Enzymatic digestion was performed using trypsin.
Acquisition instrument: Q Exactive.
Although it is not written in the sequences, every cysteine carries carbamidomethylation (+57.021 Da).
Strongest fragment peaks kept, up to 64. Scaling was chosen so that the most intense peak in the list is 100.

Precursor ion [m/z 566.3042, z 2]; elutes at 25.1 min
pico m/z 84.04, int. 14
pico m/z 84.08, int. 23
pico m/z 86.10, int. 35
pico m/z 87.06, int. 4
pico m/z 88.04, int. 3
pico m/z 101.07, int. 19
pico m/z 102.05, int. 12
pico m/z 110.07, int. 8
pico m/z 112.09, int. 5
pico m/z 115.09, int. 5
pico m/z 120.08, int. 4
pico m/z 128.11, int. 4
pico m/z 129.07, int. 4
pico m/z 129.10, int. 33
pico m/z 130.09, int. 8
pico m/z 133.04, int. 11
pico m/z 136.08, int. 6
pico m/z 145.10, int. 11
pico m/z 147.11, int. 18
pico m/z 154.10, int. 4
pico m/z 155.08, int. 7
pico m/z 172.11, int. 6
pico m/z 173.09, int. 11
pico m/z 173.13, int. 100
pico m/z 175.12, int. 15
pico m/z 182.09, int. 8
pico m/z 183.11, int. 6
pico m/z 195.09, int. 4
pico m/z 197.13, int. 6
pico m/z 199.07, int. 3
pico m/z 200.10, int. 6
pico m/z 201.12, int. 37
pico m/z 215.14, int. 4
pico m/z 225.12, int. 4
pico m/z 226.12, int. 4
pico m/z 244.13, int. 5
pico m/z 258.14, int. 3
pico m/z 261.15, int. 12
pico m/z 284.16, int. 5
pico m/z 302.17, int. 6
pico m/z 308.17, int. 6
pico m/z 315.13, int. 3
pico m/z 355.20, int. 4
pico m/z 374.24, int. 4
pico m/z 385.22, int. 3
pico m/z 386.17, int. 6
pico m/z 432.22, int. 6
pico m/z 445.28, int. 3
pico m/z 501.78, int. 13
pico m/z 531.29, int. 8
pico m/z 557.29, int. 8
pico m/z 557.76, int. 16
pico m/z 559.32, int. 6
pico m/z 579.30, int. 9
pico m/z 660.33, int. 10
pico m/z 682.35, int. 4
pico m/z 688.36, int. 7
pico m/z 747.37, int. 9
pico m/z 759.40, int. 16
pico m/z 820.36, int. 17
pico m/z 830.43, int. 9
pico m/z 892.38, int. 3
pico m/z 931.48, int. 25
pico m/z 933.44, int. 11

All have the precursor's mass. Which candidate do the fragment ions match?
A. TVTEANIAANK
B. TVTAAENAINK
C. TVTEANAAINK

The answer is B.

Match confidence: 0.99
Assignments: imm E-H2O 84.04 | imm K-NH3 84.08 | imm L/I 86.10 | imm N 87.06 | imm E 102.05 | y1-H2O+ 129.10 | y1-NH3+ 130.09 | internal TA-CO 145.10 | y1+ 147.11 | internal TA-H2O 155.08 | internal TA 173.09 | a2+ 173.13 | b2-H2O+ 183.11 | b2+ 201.12 | y2-NH3+ 244.13 | y2+ 261.15 | b3-H2O+ 284.16 | b3+ 302.17 | internal AEN 315.13 | b4-H2O+ 355.20 | y3+ 374.24 | internal AAEN 386.17 | y4+ 445.28 | p-H2O++ 557.29 | y5+ 559.32 | y6+ 688.36 | y7+ 759.40 | y8+ 830.43 | y9+ 931.48